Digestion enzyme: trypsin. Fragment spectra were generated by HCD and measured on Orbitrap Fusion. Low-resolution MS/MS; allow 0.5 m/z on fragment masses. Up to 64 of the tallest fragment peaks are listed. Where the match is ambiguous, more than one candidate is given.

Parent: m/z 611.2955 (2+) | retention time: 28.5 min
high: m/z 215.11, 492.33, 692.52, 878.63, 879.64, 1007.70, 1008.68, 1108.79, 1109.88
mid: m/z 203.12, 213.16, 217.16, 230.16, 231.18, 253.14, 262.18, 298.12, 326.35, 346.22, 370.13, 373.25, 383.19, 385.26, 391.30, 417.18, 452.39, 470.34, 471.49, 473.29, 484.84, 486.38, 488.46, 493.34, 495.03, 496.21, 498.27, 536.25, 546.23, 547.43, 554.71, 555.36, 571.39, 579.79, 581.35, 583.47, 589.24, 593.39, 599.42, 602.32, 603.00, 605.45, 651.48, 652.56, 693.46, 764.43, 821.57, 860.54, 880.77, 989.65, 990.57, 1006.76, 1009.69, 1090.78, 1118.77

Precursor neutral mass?
Result 1220.576 Da; calc: (m/z − 1.00728) × 2.

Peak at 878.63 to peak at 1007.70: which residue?
Gap: 129.07 | Match: glutamate (E) | Residue mass: 129.04

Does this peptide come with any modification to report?
No modifications to list.

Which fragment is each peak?
262.18 -> y2 +DK, 391.30 -> y3 +E, 492.33 -> y4 +T, 605.45 -> y5 +I, 692.52 -> y6 +S, 821.57 -> y7 +E, 878.63 -> y8 +G, 1007.70 -> y9 +E, 1108.79 -> y10 +T, 215.11 -> b2 +IT, 860.54 -> y8-H2O, 989.65 -> y9-H2O, 1090.78 -> y10-H2O, 326.35 -> b3-H2O, 383.19 -> b4-H2O, 599.42 -> b6-H2O, 373.25 -> a4 or y3-H2O, 602.32 -> prec-H2O 2+, 493.34 -> y4 isotope, 693.46 -> y6 isotope, 879.64 -> y8 isotope, 990.57 -> y9-H2O isotope, 1008.68 -> y9 isotope, 1109.88 -> y10 isotope

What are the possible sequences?
ITEGESITEDK - secure, 99%

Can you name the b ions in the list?
b2.

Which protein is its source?
Uncharacterized protein At2g22400 (At2g22400, Q9SJZ4), residues 574 to 584 (shared; other genes: 4).

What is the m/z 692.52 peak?
The m/z 692.52 peak is y6, meaning the last 6 residues (SITEDK), charge 1+.

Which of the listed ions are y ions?
y2, y3, y4, y5, y6, y7, y8, y9 and y10.